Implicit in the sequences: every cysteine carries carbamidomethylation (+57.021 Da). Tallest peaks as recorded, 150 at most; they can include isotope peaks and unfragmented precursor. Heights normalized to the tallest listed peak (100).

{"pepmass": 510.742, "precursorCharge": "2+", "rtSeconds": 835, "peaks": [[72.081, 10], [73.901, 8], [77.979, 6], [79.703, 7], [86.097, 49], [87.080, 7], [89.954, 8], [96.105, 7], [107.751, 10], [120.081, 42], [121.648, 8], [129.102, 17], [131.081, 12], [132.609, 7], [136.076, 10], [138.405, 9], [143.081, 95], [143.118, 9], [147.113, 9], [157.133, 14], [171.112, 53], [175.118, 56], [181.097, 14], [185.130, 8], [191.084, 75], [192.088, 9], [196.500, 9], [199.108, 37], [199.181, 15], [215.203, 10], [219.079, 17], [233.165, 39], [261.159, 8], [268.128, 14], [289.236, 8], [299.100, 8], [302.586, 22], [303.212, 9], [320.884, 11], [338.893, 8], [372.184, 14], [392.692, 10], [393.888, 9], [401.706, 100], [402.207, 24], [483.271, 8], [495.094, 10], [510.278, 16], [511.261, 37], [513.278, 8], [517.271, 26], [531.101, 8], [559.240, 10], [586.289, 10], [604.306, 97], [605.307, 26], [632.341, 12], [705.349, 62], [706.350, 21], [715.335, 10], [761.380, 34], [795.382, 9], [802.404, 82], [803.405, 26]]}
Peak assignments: 175.12 -> y1 +R; 517.27 -> y5; 604.31 -> y6 +S; 705.35 -> y7 +T; 802.40 -> y8 +P; 401.71 -> y8 2+; 219.08 -> b2 +SM; 372.18 -> y3-NH3; 586.29 -> y6-H2O; 191.08 -> a2; 143.12 -> internal AV-CO; 171.11 -> internal AV; 181.10 -> internal PT-H2O; 199.11 -> internal PT; 72.08 -> imm. V; 192.09 -> a2 M+1; 402.21 -> y8 2+ M+1; 605.31 -> y6 M+1; 706.35 -> y7 M+1; 803.41 -> y8 M+1
Rank 1: SMPTSGAVDR (99%)
Elemental formula: C40H69N13O16S
Intensity explained: 53%
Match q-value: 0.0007
Protein match: Phosphoglucomutase (ASPBRDRAFT_26569, A0A1L9UWS2)
Residues: 324-333
Observed mass: 1019.469 Da
Residues whose order the peaks leave open: S1-M2, G6-D9

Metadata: The sample was sourced from Aspergillus brasiliensis CBS 101740. Conditions of this sample: strain: CBS 101740; material: conidia; treatment: untreated control; dose: 0 J/cm2. The sample was digested using trypsin. The mass spectrometer was Q Exactive HF.